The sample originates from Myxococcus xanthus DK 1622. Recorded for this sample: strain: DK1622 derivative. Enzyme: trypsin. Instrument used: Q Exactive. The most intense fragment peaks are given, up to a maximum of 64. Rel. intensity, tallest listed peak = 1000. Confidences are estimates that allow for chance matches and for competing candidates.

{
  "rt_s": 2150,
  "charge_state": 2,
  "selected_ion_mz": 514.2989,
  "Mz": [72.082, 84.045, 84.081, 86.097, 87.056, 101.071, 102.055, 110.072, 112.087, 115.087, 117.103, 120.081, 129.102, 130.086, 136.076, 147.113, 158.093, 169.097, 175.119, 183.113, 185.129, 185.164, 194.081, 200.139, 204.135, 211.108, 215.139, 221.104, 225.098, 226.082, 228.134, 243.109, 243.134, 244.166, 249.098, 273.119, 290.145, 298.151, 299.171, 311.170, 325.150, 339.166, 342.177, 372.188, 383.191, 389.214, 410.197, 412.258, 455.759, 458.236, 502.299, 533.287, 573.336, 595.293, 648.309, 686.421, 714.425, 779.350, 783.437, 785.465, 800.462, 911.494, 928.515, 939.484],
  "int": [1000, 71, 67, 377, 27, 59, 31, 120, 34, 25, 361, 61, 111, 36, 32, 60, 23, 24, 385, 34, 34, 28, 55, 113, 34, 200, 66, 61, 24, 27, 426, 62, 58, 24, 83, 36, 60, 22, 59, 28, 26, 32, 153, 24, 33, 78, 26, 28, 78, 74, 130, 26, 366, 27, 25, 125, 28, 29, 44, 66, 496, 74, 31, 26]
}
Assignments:
- 175.12: y1
- 290.15: y2
- 389.21: y3
- 502.30: y4
- 573.34: y5
- 686.42: y6
- 800.46: y7
- 928.52: y8
- 228.13: b2
- 342.18: b3
- 158.09: y1-17
- 273.12: y2-17
- 372.19: y3-17
- 783.44: y7-17
- 911.49: y8-17
- 455.76: y8-18^2+
- 211.11: b2-17
- 325.15: b3-17
- 200.14: a2
- 185.13: int IA
- 243.11: int QN
- 299.17: int NIA
- 412.26: int NIAL
- 72.08: imm. V
- 84.05: imm. Q-17
- 86.10: imm. L/I
- 87.06: imm. N
- 101.07: imm. Q
- 112.09: imm. R-17
Likeliest peptide: VQNIALVDR (prob. 0.99)
PTMs: none
Formula: C44H78N14O14
Matched intensity: 71%
Cleavages seen: 8 of 8
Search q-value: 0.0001
Protein: Alpha-2-macroglobulin (MXAN_2417, Q1D9N6)
Protein positions: 1805-1813
Taxon: Myxococcus xanthus